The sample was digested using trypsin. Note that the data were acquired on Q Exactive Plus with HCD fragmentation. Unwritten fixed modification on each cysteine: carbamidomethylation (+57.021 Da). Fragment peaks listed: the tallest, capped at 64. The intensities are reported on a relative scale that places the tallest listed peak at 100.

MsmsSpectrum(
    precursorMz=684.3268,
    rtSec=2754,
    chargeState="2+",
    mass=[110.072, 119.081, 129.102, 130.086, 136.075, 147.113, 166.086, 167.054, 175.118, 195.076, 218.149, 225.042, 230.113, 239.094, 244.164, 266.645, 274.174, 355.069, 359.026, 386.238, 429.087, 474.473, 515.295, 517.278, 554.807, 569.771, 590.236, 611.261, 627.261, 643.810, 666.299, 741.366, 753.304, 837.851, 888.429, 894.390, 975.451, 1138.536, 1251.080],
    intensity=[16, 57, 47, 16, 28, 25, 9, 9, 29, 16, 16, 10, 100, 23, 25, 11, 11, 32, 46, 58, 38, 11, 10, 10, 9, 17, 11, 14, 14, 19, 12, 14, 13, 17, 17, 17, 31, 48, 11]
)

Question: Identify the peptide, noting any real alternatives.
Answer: TQYSFSHMPAAK
Confidence in the match: 99%

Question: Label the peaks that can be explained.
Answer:
110.072  immonium H
129.102  y1-H2O
130.086  y1-NH3
136.075  immonium Y
147.113  y1
218.149  y2
230.113  b2
386.238  y4
517.278  y5
569.771  y10++
611.261  b11++
741.366  y7
888.429  y8
1138.536  y10